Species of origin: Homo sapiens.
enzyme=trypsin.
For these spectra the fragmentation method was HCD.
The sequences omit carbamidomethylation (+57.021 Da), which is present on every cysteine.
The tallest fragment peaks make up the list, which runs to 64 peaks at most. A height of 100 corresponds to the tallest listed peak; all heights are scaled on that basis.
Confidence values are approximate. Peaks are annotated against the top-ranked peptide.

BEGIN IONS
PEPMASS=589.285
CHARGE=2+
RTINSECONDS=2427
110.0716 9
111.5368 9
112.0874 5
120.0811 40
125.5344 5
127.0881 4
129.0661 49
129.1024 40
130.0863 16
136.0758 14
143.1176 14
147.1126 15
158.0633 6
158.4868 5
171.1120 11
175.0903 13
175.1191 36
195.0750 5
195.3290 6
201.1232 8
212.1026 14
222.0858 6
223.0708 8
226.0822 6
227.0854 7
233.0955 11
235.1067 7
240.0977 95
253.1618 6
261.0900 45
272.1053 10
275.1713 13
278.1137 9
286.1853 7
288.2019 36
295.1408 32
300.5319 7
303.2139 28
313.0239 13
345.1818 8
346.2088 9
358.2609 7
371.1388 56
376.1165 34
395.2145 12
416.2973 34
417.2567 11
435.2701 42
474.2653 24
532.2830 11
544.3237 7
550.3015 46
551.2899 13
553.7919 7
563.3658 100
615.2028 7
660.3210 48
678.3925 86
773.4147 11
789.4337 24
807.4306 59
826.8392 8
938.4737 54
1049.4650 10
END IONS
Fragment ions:
mz,ion
147.1126,y1
303.2139,y2
416.2973,y3
563.3658,y4
678.3925,y5
807.4306,y6
938.4737,y7
240.0977,b2
371.1388,b3
615.2028,b5
129.1024,y1-H2O
130.0863,y1-NH3
286.1853,y2-NH3
395.2145,y6-H2O++
222.0858,b2-H2O
223.0708,b2-NH3
212.1026,a2
233.0955,internal-ME-CO
261.0900,internal-ME
376.1165,internal-MED
532.2830,internal-DFLR
112.0874,Imm-R-NH3
120.0811,Imm-F
Rank 1: [Gln->pyro-Glu]-QQMEDFLRK (0.99)
Intensity explained: 56%
Protein's organism: Homo sapiens
Precursor neutral mass: 1176.555 Da
Residues the ladder does not order: Q1-Q2